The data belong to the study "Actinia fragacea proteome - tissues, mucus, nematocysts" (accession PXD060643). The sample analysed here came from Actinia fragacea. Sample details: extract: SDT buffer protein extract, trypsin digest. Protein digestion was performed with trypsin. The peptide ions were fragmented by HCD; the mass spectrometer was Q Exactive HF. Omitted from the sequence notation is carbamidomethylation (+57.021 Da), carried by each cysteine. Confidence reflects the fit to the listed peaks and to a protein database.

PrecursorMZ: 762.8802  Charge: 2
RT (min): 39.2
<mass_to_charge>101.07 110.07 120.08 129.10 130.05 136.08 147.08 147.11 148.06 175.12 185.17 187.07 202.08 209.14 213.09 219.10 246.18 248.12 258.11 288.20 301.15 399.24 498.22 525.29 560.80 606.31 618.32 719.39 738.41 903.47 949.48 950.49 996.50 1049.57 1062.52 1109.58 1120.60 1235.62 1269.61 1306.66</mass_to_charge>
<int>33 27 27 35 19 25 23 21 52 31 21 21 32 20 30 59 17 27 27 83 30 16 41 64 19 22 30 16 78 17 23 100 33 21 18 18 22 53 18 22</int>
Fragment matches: y1 148.06, y2 219.10, b3 399.24, b6 738.41, b8 950.49, b9 1049.57, b9++ 525.29, b10 1120.60, b10++ 560.80, b11 1235.62, b11++ 618.32, b12 1306.66, y1-H2O 130.05, int AD 187.07, int PD 213.09, int ADA 258.11, int PDVAD 498.22
Putative IDs:
1) LERPIEPDVADAAE [confident]
Theoretical neutral mass: 1523.7468 Da | Intensity explained: 52% | Cleavages seen: 8 of 13 | From protein: Nesprin-1-like (LOC116308019, A0A6P8J3K3) | Termini: one end was not made by the enzyme